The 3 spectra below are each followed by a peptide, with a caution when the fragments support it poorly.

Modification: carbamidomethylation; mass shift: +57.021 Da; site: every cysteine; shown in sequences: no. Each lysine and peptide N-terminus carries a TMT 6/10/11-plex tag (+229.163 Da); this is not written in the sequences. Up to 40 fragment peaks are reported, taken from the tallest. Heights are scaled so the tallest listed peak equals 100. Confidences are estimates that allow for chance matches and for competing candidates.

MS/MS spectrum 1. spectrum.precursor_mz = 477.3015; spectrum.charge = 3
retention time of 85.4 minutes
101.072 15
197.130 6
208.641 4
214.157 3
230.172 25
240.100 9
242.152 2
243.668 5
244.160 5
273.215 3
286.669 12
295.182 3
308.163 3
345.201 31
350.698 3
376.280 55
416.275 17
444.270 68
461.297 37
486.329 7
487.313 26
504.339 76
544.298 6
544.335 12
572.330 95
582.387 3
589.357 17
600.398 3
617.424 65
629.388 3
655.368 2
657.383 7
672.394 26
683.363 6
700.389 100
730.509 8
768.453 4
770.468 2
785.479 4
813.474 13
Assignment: DVQQILQK
Probability: 99%
Peak annotations: y1 = 376.280; y2 = 504.339; y3 = 617.424; y4 = 730.509; b1 = 345.201; b2 = 444.270; b3 = 572.330; b4 = 700.389; b5 = 813.474; y2-H2O = 486.329; y2-NH3 = 487.313; y2-NH3 2+ = 244.160; y3-NH3 = 600.398; b4-NH3 = 683.363; a2 = 416.275; a3 = 544.335; a4 = 672.394; a5 = 785.479; internal QI-CO = 214.157; internal QI = 242.152; Imm-Q = 101.072; cleaved tag = 230.172

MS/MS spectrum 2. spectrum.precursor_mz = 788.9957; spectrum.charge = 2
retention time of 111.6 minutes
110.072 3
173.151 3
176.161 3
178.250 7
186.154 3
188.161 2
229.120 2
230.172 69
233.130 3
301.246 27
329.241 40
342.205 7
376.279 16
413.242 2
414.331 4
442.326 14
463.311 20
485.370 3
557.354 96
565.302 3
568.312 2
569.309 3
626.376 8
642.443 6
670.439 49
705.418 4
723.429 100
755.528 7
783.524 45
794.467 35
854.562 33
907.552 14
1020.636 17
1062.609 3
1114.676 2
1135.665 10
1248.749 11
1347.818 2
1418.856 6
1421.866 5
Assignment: VIDLLAPYSK
Probability: 99%
Peak annotations: y1 = 376.279; y2 = 463.311; y3 = 626.376; y4 = 723.429; y5 = 794.467; y6 = 907.552; y7 = 1020.636; y8 = 1135.665; y9 = 1248.749; b1 = 329.241; b2 = 442.326; b3 = 557.354; b4 = 670.439; b5 = 783.524; b6 = 854.562; b8 = 1114.676; y4-H2O = 705.418; a1 = 301.246; a2 = 414.331; a4 = 642.443; a5 = 755.528; internal ID = 229.120; internal IDL = 342.205; internal DLLA = 413.242; cleaved tag = 230.172

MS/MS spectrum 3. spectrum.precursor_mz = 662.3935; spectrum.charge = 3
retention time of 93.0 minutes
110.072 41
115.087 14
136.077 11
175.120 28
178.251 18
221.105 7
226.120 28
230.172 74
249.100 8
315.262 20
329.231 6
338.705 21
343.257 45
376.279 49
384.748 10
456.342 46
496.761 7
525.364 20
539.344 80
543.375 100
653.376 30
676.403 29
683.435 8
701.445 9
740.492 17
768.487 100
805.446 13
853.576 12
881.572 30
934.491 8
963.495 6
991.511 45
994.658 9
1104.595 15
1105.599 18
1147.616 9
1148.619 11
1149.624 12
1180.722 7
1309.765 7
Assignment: ILSPQILGEEHYK
Probability: 50%
Competing matches: ILSPQIIGEEHYK 50%
Peak annotations (top candidate): y1 = 376.279; y2 = 539.344; y3 = 676.403; y3 2+ = 338.705; y4 = 805.446; y5 = 934.491; y6 = 991.511; y7 = 1104.595; b1 = 343.257; b2 = 456.342; b3 = 543.375; b5 = 768.487; b6 = 881.572; b7 = 994.658; b9 = 1180.722; b10 = 1309.765; b3-H2O = 525.364; a1 = 315.262; a5 = 740.492; a6 = 853.576; internal PQ = 226.120; Imm-H = 110.072; Imm-Y = 136.077; cleaved tag = 230.172; y7 isotope = 1105.599

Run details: The sample is from Desulfitobacterium hafniense DCB-2. Cell pellets sonicated, SDS-solubilised, FASP digestion with Lys-C/trypsin, TMT10plex labelling, pooled, OFF-Gel fractionation into 12 fractions; nano RP C18 LC on Orbitrap Fusion Lumos, top-speed DDA with HCD. The peptides come from proteins digested with trypsin. Fragmentation by HCD; spectra measured on Orbitrap Fusion Lumos.